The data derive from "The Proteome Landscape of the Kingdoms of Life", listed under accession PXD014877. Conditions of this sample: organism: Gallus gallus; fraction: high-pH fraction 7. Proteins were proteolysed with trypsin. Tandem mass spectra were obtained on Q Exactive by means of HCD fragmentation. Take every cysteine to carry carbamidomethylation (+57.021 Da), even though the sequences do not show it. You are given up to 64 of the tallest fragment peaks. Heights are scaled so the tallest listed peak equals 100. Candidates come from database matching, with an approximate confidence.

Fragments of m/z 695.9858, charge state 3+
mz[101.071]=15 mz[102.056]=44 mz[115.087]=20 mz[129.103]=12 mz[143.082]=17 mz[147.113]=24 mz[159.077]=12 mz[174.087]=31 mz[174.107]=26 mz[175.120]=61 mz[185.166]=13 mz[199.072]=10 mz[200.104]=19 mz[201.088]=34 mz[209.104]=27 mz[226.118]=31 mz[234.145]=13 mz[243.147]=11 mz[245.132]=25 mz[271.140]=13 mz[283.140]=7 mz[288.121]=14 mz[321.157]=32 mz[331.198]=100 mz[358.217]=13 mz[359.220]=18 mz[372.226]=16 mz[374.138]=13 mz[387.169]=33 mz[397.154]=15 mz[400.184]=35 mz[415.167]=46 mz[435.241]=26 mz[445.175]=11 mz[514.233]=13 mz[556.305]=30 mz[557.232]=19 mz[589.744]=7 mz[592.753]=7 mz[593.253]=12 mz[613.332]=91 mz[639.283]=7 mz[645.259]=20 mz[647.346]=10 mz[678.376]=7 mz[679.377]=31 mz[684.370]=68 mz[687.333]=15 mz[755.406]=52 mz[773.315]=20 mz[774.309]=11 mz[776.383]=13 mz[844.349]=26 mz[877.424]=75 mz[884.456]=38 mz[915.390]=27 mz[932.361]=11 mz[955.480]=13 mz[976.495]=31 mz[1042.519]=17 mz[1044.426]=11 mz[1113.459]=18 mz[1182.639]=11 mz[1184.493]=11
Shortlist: {"AAGAEPM(ox)EAAESAEAAGPQPSK": "99%"}
Theoretical neutral mass: 2084.9321 Da; Precursor error: +1.7 ppm; Share of listed intensity explained: 57%; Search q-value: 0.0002; From protein: RNA-binding protein PNO1 (PNO1, Q5F414); Neutral mass: 2084.936 Da
Marked peaks: immonium Q = 101.071, immonium E = 102.056, a2 = 115.087, y1-H2O = 129.103, b2 = 143.082, y1 = 147.113, int(SA) = 159.077, b3 = 200.104, int(AE) = 201.088, int(PQ) = 226.118, y2 = 234.145, a4 = 243.147, b4 = 271.140, int(GPQ) = 283.140, int(AES) = 288.121, y3 = 331.198, int(EPM(ox)) = 374.138, b5 = 400.184, int(AEPM(ox)) = 445.175, y5 = 556.305, y6 = 613.332, int(PM(ox)EAAE) = 645.259, y7 = 684.370, y8 = 755.406, b8 = 773.315, b9 = 844.349, y9 = 884.456, b10 = 915.390, y10 = 955.480, y11 = 1042.519, b11 = 1044.426, b12-H2O = 1113.459, b13-H2O = 1184.493